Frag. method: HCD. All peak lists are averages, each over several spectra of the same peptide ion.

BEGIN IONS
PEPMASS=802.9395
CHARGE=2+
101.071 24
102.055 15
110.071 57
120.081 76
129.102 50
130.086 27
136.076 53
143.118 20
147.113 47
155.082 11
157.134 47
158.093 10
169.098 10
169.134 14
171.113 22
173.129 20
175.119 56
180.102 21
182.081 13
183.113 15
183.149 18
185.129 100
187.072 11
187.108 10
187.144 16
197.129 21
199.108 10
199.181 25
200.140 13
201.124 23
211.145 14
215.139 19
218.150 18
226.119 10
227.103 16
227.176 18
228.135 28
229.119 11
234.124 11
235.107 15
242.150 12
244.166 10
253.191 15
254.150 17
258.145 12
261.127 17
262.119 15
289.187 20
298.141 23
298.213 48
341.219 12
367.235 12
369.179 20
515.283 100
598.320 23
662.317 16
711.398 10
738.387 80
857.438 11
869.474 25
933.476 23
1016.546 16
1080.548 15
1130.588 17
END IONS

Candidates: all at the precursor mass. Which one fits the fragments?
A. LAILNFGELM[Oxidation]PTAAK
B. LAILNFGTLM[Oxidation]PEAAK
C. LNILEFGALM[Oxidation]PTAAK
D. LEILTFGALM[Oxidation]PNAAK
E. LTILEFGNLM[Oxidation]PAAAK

(B)
A count of matched b and y ions gives 7 for A, 9 for B, 5 for C, 3 for D and 4 for E.

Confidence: 0.99
Peak annotations:
- 185.129: b2
- 515.283: y5
- 120.081: imm. F
- 129.102: y1-H2O
- 298.213: b3
- 147.113: y1
- 157.134: a2
- 130.086: y1-NH3
- 869.474: y9-CH4SO
- 201.124: y2-NH3
- 933.476: y9
- 298.141: int. PEA
- 598.320: y6-CH4SO
- 289.187: y3
- 369.179: int. PEAA
- 218.150: y2
- 1130.588: y11-CH4SO
- 662.317: y6
- 1016.546: y10-CH4SO
- 102.055: imm. E
- 1080.548: y10
- 200.140: y2-H2O
- 341.219: int. ILN
- 711.398: y7-CH4SO